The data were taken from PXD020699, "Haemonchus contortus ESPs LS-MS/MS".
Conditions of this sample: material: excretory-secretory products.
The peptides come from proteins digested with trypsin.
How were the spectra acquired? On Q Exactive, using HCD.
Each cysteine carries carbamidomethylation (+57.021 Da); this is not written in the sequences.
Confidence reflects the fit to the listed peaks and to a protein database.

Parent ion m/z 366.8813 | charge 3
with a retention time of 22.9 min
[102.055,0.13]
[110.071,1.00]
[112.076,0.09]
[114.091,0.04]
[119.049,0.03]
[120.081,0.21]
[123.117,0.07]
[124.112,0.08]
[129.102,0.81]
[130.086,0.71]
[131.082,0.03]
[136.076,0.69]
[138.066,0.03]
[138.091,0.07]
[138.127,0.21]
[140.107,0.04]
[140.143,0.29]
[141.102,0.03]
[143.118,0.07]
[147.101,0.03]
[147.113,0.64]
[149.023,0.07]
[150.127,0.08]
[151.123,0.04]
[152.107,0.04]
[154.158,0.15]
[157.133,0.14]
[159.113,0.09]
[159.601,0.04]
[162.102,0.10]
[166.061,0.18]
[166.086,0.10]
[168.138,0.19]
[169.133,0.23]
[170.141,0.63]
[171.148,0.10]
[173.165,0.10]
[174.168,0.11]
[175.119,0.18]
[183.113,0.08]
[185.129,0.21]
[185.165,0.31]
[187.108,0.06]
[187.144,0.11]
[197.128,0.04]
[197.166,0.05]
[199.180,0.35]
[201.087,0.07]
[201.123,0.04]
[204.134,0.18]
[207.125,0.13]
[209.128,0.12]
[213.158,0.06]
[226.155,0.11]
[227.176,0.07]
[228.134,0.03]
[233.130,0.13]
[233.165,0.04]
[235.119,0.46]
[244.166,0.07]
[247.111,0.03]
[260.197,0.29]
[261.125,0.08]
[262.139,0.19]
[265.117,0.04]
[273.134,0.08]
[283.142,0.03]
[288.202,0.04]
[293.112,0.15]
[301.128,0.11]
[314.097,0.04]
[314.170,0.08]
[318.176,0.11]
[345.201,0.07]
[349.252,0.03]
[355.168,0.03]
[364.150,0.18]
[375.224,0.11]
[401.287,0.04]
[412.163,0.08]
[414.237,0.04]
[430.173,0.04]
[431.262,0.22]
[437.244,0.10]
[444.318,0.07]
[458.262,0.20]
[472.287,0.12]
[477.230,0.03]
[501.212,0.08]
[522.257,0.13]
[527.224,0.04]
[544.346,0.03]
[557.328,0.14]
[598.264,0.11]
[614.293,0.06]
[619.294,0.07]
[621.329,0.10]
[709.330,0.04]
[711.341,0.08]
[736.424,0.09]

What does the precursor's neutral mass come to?
Multiplying (m/z − 1.00728) by 3 gives a neutral mass of 1097.622 Da.

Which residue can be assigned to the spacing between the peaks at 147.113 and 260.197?
That is a gap of 113.084, so it matches leucine or isoleucine (L/I) (residue mass 113.084).

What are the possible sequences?
KPHYEALLK (confident)

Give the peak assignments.
y1	147.113
y2	260.197
y3++	187.144
y4	444.318
y6	736.424
y7++	437.244
b2	226.155
y1-H2O	129.102
y1-NH3	130.086
b2-NH3	209.128
b3-H2O	345.201
b6-NH3	709.330
b6-NH3++	355.168
int(EAL)	314.170
int(YEA)	364.150
int(HYE-H2O)	412.163
int(HYE)	430.173
int(YEAL)	477.230
int(HYEA)	501.212
int(PHYE)	527.224
int(PHYEA)	598.264
int(PHYEAL)	711.341
imm. E	102.055
imm. H	110.071
imm. Y	136.076

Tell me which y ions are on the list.
y1, y2, y3, y4, y6 and y7.

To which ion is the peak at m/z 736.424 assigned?
Ion: y6. m/z: 736.424. Corresponds to the last 6 residues (YEALLK), charge 1+.

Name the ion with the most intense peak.
m/z 110.071 is identified as imm. H, representing the immonium ion of histidine.